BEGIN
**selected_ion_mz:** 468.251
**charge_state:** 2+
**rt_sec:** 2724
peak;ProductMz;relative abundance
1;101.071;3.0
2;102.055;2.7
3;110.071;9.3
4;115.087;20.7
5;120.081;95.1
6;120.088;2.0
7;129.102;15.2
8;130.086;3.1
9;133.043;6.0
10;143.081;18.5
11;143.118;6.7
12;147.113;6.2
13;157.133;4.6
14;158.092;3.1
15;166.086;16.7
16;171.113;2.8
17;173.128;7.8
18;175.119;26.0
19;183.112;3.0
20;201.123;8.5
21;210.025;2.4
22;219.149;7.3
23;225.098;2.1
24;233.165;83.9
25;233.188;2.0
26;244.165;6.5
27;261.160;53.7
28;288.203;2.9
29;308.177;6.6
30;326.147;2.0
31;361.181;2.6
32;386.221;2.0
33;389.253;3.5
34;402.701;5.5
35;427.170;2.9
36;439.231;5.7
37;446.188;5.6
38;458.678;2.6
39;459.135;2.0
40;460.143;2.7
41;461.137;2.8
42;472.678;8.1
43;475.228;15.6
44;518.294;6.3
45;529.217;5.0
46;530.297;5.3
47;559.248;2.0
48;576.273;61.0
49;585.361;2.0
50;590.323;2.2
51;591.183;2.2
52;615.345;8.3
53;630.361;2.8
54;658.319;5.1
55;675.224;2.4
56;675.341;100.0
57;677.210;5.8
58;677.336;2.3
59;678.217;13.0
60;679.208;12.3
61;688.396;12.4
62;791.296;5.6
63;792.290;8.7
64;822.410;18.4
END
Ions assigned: y1 +R (175.119), y3 +GE (361.181), y4 +N (475.228), y5 +T (576.273), y6 +V (675.341), y7 +F (822.410), b2 +LF (261.160), y1-NH3 (158.092), y5-NH3 (559.248), y6-NH3 (658.319), y7-H2O++ (402.701), a2 (233.165), internal-VT-CO (173.128), internal-VT-H2O (183.112), internal-VT (201.123), E immonium (102.055), F immonium (120.081)
Hits:
1) LFVTNGER (confidence 0.99)
Modifications: none
Formula: C41H66N12O13
Monoisotopic mass: 934.4872 Da
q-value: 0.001
Precursor neutral mass: 934.487 Da

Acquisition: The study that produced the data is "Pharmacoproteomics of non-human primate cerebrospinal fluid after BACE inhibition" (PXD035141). Species sampled: Macaca mulatta. The sample: material: cerebrospinal fluid. The peptides come from proteins digested with trypsin. Recorded with HCD fragmentation (instrument: Q Exactive).